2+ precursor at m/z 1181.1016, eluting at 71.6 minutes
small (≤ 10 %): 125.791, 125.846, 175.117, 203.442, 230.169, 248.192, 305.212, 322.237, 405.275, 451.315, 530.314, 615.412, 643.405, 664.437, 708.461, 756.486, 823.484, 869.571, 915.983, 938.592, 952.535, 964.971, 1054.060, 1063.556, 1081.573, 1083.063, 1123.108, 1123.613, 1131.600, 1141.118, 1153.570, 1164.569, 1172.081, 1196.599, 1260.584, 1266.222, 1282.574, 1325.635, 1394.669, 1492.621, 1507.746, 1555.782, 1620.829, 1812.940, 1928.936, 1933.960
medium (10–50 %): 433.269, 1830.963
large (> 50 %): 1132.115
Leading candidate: (tmtpro)-QPLLLS(ph)EDEEDTK(tmtpro)R
Confidence in the match: confident
Modified residues: a TMTpro tag on the N-terminus, phosphorylation on S6 and a TMTpro tag on K13
Chemical formula: C86[13C]14H168N21[15N]4O37P
Calculated monoisotopic mass: 2360.2122 Da
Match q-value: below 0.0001
Labelled peaks: y1 = 175.117; tag ion = 305.212; a1 = 405.275; b1 = 433.269; a3 = 615.412; b3 = 643.405; y3 = 708.461; b4 = 756.486; y4 = 823.484; b5 = 869.571; y13-H3PO4 2+ = 915.983; b6-H3PO4 = 938.592; y5 = 952.535; y13 2+ = 964.971; y6-H2O = 1063.556; y6 = 1081.573; precursor-H3PO4 2+ = 1132.115; y7 = 1196.599; y8 = 1325.635; y9-H3PO4 = 1394.669; y9 = 1492.621; y10-H3PO4 = 1507.746; y11-H3PO4 = 1620.829; y13-H3PO4 = 1830.963; y13 = 1928.936

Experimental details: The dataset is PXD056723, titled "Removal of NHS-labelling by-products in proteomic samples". The study covers Homo sapiens and Bos taurus. Experimental condition: strain: Expi293; material: cell line tryptic peptides; treatment: pooled quench conditions; extract: phosphopeptide enriched (Zr IMAC); pooled channels: Tris, hydroxylamine, methylamine quench. Proteins were digested with trypsin. MS2 spectra: HCD, acquired on Orbitrap Ascend.